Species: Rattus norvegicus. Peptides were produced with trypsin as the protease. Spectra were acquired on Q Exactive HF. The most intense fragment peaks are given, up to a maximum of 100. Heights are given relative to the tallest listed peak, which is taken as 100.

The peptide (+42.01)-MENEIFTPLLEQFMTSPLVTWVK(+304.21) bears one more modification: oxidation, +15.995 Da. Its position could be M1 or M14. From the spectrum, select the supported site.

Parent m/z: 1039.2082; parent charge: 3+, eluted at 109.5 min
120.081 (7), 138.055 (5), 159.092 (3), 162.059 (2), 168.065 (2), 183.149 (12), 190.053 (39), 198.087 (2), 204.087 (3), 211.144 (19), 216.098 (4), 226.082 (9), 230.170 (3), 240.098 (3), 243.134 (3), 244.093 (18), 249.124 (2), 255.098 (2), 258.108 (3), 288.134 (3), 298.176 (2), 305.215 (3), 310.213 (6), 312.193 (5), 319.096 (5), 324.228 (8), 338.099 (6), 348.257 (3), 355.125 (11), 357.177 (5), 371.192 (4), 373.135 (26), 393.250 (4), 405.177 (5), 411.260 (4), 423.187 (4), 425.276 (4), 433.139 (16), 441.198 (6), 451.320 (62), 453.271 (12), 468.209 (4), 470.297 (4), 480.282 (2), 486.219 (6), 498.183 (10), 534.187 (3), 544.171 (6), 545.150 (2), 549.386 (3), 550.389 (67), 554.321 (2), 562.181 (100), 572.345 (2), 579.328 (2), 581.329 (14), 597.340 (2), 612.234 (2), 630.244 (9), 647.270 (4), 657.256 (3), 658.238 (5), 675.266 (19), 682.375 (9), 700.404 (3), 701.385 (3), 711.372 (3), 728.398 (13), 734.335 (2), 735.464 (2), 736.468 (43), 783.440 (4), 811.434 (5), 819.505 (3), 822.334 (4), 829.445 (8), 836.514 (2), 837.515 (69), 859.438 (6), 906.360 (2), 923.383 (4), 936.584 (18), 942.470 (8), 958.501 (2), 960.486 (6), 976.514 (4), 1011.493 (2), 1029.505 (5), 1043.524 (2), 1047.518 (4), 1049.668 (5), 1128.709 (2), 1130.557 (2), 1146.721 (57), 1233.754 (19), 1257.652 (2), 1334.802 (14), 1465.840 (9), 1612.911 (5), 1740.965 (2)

M1 is the site: (+42.01)-M(+15.99)ENEIFTPLLEQFMTSPLVTWVK(+304.21). Ion(s) b1 at 190.053, b4 at 562.181 and b5 at 675.266: match for M1, no match for M14.

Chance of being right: 99%
Assigned peaks: 451.320 -> y1, 550.389 -> y2, 736.468 -> y3, 837.515 -> y4, 936.584 -> y5, 1049.668 -> y6, 1146.721 -> y7, 1233.754 -> y8, 1334.802 -> y9, 1465.840 -> y10, 1612.911 -> y11, 1740.965 -> y12, 190.053 -> b1, 319.096 -> b2, 433.139 -> b3, 562.181 -> b4, 675.266 -> b5, 822.334 -> b6, 923.383 -> b7, 819.505 -> y4-H2O, 1128.709 -> y7-H2O, 255.098 -> b2-CH4SO, 498.183 -> b4-CH4SO, 544.171 -> b4-H2O, 545.150 -> b4-NH3, 657.256 -> b5-H2O, 658.238 -> b5-NH3, 906.360 -> b7-NH3, 162.059 -> a1, 534.187 -> a4, 647.270 -> a5, 183.149 -> int(PL-CO), 211.144 -> int(PL), 216.098 -> int(EN-CO), 226.082 -> int(EN-H2O), 240.098 -> int(EQ-H2O), 243.134 -> int(EI), 244.093 -> int(EN), 249.124 -> int(FT), 258.108 -> int(EQ), 288.134 -> int(TW), 298.176 -> int(SPL), 310.213 -> int(PLV), 312.193 -> int(TPL), 324.228 -> int(PLL), 355.125 -> int(ENE-H2O), 357.177 -> int(NEI), 371.192 -> int(LEQ), 373.135 -> int(ENE), 405.177 -> int(EQF), 411.260 -> int(PLVT), 425.276 -> int(TPLL), 453.271 -> int(PLLE), 486.219 -> int(ENEI), 581.329 -> int(PLLEQ), 597.340 -> int(PLVTW), 728.398 -> int(PLLEQF), 120.081 -> imm(F), 159.092 -> imm(W), 305.215 -> whole tag